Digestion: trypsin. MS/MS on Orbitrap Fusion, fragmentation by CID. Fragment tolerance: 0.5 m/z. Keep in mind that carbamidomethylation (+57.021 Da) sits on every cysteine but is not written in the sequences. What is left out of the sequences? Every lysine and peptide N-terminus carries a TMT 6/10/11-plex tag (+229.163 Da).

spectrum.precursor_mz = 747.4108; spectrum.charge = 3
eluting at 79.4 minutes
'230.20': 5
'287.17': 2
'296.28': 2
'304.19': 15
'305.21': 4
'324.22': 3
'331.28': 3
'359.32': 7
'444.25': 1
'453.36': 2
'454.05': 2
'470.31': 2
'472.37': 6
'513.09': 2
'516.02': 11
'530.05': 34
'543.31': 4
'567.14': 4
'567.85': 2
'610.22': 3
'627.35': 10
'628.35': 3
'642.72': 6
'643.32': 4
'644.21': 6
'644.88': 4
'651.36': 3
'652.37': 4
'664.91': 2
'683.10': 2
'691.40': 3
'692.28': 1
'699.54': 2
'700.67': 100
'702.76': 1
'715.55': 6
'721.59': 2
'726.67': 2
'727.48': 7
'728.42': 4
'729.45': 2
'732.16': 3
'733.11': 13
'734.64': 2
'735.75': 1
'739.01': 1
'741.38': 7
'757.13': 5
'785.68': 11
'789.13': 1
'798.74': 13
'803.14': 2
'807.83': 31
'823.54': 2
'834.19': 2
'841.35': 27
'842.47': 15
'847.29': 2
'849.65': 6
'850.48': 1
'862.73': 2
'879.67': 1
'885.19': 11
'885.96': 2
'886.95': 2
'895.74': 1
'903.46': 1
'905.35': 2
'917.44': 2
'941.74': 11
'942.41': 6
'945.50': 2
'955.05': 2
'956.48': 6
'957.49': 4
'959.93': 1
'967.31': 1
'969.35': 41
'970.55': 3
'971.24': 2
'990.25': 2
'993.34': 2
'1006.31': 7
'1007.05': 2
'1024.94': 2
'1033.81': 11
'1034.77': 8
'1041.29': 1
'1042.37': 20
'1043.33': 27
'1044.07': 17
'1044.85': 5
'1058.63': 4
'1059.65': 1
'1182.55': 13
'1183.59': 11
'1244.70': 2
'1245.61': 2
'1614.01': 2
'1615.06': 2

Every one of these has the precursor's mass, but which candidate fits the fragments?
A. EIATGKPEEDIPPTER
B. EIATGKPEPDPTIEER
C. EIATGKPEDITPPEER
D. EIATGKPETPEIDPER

Final answer: C, EIATGKPEDITPPEER.

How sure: 99%
Annotation: 304.19: y2, 627.35: y5, 841.35: y7, 956.48: y8, 1182.55: y10, 849.65: y13^2, 885.19: y14^2, 941.74: y15^2, 359.32: b1, 472.37: b2, 644.21: b4, 1058.63: b6, 700.67: b9^2, 757.13: b10^2, 1614.01: b11, 807.83: b11^2, 969.35: b14^2, 1033.81: b15^2, 610.22: y5-17, 691.40: b9-18^2, 331.28: a1, 530.05: b6^2 or y4, 798.74: b11-18^2 or y12^2, 628.35: y5 iso1, 842.47: y7 iso1, 957.49: y8 iso1, 1059.65: b6 iso1, 1183.59: y10 iso1, 1615.06: b11 iso1